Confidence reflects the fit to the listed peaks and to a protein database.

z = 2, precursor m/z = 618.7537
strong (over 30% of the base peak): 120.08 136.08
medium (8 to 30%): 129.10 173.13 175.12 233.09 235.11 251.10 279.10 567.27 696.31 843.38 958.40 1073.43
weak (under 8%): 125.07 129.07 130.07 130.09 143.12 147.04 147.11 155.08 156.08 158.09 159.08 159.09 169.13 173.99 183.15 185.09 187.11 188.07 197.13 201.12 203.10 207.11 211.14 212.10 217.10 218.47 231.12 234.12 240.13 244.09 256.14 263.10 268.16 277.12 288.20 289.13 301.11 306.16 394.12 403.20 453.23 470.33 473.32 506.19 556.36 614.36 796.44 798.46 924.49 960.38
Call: YDDFENFMR
Est. probability: 99%
Alternatives: none
Formula: C55H73N13O18S; Intensity explained: 62%; Bonds covered: 8 of 8; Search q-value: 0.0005; Neutral mass: 1235.493 Da; Residues the ladder does not order: none
Marked peaks: {"175.12": "y(1)", "306.16": "y(2)", "453.23": "y(3)", "567.27": "y(4)", "696.31": "y(5)", "843.38": "y(6)", "958.40": "y(7)", "1073.43": "y(8)", "279.10": "b(2)", "394.12": "b(3)", "158.09": "y(1)-NH3", "289.13": "y(2)-NH3", "251.10": "a(2)", "235.11": "DF-CO internal", "244.09": "EN internal", "263.10": "DF internal", "277.12": "FE internal", "120.08": "imm(F)", "136.08": "imm(Y)"}

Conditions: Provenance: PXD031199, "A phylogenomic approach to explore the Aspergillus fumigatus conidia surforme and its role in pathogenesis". Cleaved with trypsin. Tandem mass spectra were obtained on Q Exactive HF.